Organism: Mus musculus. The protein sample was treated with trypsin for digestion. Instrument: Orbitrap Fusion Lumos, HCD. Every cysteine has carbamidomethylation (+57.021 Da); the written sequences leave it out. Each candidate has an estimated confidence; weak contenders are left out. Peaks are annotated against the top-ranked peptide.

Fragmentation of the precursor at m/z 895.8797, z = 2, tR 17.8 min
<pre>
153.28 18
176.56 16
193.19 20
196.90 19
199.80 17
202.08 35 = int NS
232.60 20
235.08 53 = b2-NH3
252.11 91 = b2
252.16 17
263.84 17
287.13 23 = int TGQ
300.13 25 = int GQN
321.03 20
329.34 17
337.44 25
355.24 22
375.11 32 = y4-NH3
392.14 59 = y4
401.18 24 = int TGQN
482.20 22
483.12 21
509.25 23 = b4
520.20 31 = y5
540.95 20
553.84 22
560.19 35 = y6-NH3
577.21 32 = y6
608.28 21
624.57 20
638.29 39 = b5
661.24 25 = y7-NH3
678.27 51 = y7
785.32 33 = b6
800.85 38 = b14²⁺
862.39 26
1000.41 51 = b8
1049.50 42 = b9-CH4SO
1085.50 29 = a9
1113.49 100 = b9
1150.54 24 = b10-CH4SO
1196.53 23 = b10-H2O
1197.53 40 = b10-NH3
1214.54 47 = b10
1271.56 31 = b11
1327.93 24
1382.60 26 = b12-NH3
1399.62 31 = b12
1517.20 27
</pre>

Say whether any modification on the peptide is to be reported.
Yes, specifically oxidation on M6.

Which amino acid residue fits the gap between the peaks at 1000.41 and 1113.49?
They sit 113.08 apart, and that matches leucine or isoleucine (L/I) (residue mass 113.08).

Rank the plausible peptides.
NHKEEM[+15.9949]SQLTGQNSGD
Match confidence: 0.99